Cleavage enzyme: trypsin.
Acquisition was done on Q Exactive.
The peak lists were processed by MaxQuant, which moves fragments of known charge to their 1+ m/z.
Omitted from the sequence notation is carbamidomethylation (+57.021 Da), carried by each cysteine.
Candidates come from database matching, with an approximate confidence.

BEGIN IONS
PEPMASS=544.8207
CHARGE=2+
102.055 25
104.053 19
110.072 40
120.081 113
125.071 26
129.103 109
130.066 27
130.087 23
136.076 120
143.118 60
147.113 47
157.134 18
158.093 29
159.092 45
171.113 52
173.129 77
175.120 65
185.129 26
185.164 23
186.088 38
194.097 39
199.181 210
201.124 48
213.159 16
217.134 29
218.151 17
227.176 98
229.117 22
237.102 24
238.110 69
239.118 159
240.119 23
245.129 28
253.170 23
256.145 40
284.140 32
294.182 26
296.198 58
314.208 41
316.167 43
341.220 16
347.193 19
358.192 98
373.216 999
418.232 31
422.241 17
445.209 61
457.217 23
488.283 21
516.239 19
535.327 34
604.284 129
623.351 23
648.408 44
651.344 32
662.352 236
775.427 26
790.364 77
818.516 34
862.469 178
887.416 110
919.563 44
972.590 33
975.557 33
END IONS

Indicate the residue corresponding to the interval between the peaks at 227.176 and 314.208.
Here the gap is 87.032, a match for serine (S) with its residue mass of 87.032.

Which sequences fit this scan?
ILSLPFAEAK 99%

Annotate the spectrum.
immonium E 102.06 | immonium F 120.08 | y1-H2O 129.10 | y1-NH3 130.09 | y1 147.11 | a2 199.18 | y2-NH3 201.12 | y2 218.15 | b2 227.18 | b3-H2O 296.20 | b3 314.21 | internal-PFA 316.17 | y3 347.19 | y4 418.23 | internal-PFAE 445.21 | y9++ 488.28 | y6 662.35 | y8 862.47 | y9 975.56